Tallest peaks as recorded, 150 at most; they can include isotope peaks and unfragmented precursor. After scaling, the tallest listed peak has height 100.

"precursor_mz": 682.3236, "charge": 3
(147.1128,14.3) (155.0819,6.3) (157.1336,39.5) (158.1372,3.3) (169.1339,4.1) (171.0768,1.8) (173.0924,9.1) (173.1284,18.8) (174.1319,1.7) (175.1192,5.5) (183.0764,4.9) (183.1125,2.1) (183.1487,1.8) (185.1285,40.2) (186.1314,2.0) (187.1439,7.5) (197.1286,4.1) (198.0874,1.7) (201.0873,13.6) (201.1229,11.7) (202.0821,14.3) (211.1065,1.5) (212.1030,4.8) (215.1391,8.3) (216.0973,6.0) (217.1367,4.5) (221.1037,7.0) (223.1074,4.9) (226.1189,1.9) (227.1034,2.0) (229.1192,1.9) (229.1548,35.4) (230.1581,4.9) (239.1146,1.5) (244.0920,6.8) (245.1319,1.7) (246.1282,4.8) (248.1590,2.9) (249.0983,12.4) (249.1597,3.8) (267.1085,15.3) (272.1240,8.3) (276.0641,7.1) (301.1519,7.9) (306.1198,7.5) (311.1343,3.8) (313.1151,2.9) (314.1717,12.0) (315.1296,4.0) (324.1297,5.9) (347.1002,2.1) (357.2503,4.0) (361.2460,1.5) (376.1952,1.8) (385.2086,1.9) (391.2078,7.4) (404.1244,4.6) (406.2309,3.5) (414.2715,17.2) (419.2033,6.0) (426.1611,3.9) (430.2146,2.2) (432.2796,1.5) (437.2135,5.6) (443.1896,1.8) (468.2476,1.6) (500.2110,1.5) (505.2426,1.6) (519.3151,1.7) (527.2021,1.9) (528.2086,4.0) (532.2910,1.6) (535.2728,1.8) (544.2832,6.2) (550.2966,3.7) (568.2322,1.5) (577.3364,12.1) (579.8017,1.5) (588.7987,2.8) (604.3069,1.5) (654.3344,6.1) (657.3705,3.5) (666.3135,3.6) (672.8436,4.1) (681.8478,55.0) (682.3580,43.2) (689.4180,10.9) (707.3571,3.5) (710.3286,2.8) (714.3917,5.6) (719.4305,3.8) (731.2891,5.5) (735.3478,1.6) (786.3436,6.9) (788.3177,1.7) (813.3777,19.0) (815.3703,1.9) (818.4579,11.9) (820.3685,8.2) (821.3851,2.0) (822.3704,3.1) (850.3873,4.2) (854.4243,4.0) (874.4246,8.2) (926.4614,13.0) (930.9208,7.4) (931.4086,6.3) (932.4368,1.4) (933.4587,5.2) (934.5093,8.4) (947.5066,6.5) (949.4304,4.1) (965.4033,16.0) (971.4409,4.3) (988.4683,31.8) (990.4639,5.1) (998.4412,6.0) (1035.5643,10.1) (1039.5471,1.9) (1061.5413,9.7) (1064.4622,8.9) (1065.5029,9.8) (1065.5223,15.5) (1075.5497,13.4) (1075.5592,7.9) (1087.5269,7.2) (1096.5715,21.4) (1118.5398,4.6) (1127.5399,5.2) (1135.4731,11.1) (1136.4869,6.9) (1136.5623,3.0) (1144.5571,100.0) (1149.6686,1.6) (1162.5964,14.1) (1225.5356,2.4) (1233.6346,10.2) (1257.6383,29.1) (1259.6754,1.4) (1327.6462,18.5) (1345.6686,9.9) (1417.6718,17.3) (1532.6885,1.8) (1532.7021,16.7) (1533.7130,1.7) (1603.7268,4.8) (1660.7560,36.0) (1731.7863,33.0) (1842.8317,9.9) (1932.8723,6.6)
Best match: LAEAGADC(cam)IGVNC(cam)HYGPIK, 99%
Modifications: carbamidomethylation on C8 and carbamidomethylation on C13; Elemental formula: C87H137N25O28S2; Taxon: Nematostella vectensis
Assignments: 147.1128 -> y1, 357.2503 -> y3, 414.2715 -> y4, 577.3364 -> y5, 714.3917 -> y6, 874.4246 -> y7, 988.4683 -> y8, 1087.5269 -> y9, 1144.5571 -> y10, 1257.6383 -> y11, 1417.6718 -> y12, 1532.7021 -> y13, 1603.7268 -> y14, 1660.7560 -> y15, 1731.7863 -> y16, 930.9208 -> y17++, 185.1285 -> b2, 314.1717 -> b3, 385.2086 -> b4, 788.3177 -> b8, 971.4409 -> y8-NH3, 1127.5399 -> y10-NH3, 822.3704 -> y15-NH3++, 1842.8317 -> y17-H2O, 157.1336 -> a2, 155.0819 -> int(GP), 173.0924 -> int(AE-CO), 183.0764 -> int(AE-H2O), 201.0873 -> int(AE), 244.0920 -> int(GAD), 272.1240 -> int(AEA), 276.0641 -> int(DC(cam)), 315.1296 -> int(AGAD), 347.1002 -> int(ADC(cam)), 404.1244 -> int(GADC(cam)), 430.2146 -> int(C(cam)IGV), 158.1372 -> a2 iso1, 186.1314 -> b2 iso1, 1533.7130 -> y13 iso1

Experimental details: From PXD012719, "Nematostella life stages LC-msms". The biological source of the sample is Nematostella vectensis. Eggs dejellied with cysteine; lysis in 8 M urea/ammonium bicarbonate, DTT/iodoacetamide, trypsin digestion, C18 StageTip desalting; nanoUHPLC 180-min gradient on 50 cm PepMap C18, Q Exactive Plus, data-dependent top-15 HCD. For digestion, trypsin was used. Processing: isotope clusters collapsed and converted to charge 1; other peaks left as measured.